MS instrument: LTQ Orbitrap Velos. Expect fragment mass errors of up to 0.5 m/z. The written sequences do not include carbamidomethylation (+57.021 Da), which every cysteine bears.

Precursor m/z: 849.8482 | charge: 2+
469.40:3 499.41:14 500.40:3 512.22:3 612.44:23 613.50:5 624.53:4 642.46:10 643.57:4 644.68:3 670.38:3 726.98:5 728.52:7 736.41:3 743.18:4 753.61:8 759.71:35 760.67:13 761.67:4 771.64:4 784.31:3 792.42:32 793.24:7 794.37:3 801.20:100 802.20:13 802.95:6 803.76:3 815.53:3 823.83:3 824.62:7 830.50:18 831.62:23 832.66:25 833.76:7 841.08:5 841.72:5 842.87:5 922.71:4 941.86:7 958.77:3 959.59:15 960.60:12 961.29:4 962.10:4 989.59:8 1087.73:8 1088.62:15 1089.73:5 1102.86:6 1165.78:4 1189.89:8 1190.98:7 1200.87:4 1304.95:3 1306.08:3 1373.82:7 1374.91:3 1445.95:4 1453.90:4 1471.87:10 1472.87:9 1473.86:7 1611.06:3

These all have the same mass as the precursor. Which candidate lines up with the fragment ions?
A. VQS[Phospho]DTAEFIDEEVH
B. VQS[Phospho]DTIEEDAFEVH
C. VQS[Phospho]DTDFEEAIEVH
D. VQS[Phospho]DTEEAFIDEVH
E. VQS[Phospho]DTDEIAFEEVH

VQS[Phospho]DTEEAFIDEVH, choice D. Matched ions (b and y): 6 for A, 5 for B, 5 for C, 12 for D and 5 for E.

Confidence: 90%
Other contenders: VQSDT[Phospho]EEAFIDEVH (5%)
Fragment assignments (first sequence):
y4 499.41
y4 isotope 500.40
y5 612.44
y5 isotope 613.50
b6-98 642.46
b6-98 isotope 643.57
y6 759.71
y6 isotope 760.67
b7-98 771.64
p-98^2+ 801.20
y7 830.50
p-18^2+ 841.08
y8 959.59
y8 isotope 960.60
b9-98 989.59
b9 1087.73
y9 1088.62
y9 isotope 1089.73
b10-98 1102.86
y10 1189.89
y10 isotope 1190.98
y12-98 1373.82
y12-98 isotope 1374.91
b13-98 1445.95
y12 1471.87
y12 isotope 1472.87